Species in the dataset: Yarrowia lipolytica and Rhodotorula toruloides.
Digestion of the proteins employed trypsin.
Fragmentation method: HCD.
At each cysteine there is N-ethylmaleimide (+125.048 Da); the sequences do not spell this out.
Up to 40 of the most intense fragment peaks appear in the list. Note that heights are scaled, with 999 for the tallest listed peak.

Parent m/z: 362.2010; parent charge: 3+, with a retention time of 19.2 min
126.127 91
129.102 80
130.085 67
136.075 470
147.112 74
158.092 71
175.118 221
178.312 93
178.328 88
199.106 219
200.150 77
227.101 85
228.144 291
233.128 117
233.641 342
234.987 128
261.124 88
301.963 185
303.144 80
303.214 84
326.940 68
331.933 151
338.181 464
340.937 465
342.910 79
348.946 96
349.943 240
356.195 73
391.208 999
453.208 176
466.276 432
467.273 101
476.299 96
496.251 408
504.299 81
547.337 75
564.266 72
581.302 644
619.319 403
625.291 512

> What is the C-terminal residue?
Residue: lysine (K).

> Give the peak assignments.
147.112 is y1 +K, 303.214 is y2 +R, 466.276 is y3 +Y, 233.641 is y3++, 581.302 is y4 +D, 228.144 is b2 +RA, 391.208 is b3 +Y, 619.319 is b5 +ID, 129.102 is y1-H2O, 130.085 is y1-NH3, 200.150 is a2, 356.195 is precursor-H2O+++, 136.075 is imm Y

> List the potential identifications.
RAYIDYRK - confident, 99%

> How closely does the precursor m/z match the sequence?
With a calculated m/z of 362.2015, the error comes to -1.2 ppm.